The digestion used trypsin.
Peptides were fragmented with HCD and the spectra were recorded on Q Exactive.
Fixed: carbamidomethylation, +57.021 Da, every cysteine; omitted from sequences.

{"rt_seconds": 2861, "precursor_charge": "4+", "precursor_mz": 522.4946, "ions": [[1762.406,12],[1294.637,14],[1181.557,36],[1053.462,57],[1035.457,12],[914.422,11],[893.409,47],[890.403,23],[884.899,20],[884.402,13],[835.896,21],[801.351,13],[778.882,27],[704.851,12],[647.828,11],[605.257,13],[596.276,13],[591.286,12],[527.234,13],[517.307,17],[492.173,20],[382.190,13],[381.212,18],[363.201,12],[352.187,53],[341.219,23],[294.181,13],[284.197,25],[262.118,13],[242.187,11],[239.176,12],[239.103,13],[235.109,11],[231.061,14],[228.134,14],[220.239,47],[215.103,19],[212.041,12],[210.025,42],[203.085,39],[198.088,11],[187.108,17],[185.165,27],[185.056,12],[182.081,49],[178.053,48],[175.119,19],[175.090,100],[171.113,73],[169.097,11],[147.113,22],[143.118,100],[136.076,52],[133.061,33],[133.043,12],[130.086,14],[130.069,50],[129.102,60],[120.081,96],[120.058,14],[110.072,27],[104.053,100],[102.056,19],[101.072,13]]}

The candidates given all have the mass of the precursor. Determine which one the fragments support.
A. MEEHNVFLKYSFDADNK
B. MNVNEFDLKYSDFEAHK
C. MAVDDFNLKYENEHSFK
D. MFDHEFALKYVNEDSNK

Best fit: C

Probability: 0.99
Peak labels:
mz,ion
102.056,imm E
104.053,imm M
110.072,imm H
120.081,imm F
129.102,y1-H2O
130.086,y1-NH3
136.076,imm Y
143.118,internal AV-CO
147.113,y1
171.113,internal AV
175.090,a2
187.108,internal VD-CO
203.085,b2
215.103,internal VD
228.134,internal NL
231.061,internal DD
235.109,internal SF
242.187,internal LK
262.118,internal FN
294.181,y2
363.201,y3-H2O
381.212,y3
492.173,internal DDFN
527.234,y8^2+
591.286,y9^2+
647.828,y10^2+
704.851,y11^2+
835.896,y13^2+
884.402,y14-H2O^2+
884.899,y14-NH3^2+
890.403,y7
893.409,y14^2+
1035.457,y8-H2O
1053.462,y8
1181.557,y9
1294.637,y10